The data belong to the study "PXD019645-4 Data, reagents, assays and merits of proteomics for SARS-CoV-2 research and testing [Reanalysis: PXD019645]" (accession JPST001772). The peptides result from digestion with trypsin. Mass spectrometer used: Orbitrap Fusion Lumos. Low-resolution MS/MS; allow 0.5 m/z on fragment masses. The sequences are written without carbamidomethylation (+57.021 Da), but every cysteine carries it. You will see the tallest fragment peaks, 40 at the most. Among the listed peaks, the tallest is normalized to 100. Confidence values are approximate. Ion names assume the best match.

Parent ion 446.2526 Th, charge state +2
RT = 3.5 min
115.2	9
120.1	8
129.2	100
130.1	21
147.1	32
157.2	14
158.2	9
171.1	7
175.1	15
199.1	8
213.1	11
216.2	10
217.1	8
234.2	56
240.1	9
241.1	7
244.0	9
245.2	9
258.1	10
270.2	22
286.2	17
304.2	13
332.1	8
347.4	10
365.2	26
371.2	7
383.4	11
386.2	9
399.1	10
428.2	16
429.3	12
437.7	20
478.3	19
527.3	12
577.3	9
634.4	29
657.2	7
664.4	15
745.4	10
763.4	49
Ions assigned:
- y1-H2O, 129.2
- y1, 147.1
- y2, 234.2
- y3, 365.2
- b4, 428.2
- b5, 527.3
- y6, 664.4
- b7, 745.4
- y7, 763.4
Call: QVLSVMSK
Certainty: 95%
Modified residues: none
Calculated monoisotopic mass: 890.4895 Da
Precursor mass error: +1.2 ppm
Intensity explained: 46%
Bond coverage: 6 of 7
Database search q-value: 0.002
Residues whose order the peaks leave open: L3-S4